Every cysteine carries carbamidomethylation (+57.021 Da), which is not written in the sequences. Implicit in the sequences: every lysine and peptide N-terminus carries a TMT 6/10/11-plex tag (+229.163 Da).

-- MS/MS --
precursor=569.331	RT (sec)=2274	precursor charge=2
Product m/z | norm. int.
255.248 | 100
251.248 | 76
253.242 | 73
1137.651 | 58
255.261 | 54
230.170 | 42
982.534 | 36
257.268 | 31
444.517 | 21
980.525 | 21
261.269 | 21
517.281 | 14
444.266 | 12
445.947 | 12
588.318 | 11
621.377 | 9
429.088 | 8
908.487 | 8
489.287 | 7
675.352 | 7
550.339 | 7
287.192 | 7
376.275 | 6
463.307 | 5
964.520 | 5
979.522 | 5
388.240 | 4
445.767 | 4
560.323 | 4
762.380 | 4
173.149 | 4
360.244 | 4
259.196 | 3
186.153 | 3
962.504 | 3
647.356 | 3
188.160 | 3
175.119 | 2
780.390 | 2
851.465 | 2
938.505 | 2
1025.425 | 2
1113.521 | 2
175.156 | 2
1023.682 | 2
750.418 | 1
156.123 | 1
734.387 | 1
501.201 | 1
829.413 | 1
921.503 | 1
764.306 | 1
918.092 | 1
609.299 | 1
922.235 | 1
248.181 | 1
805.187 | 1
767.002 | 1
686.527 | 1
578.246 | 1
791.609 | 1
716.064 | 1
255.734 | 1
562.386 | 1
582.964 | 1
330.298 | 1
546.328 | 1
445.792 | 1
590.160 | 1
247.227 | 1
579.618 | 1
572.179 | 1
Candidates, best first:
- GTEASSK [high, 90%]
Formula: C42[13C]8H86N10[15N]2O17
Bonds covered: 6 of 6
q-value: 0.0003
Neutral mass: 1136.647 Da
Matched peaks:
230.170	whole tag
259.196	a(1)
287.192	b(1)
360.244	a(2)
376.275	y(1)
388.240	b(2)
463.307	y(2)
489.287	a(3)
517.281	b(3)
550.339	y(3)
560.323	precursor-18(2+)
588.318	b(4)
621.377	y(4)
647.356	a(5)
675.352	b(5)
734.387	a(6)
750.418	y(5)
762.380	b(6)
851.465	y(6)
1137.651	precursor

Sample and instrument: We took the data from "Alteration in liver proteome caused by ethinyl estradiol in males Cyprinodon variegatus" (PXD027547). This sample is of Cyprinodon variegatus origin. The sample: run type: fraction series; material: liver; sex: male; TMT mix: 5 ethinyl estradiol 100 ng/L pools and 5 solvent control (DMSO) pools; time: 7 days exposure. Proteins were subjected to digestion with trypsin. MS used: LTQ Orbitrap Elite.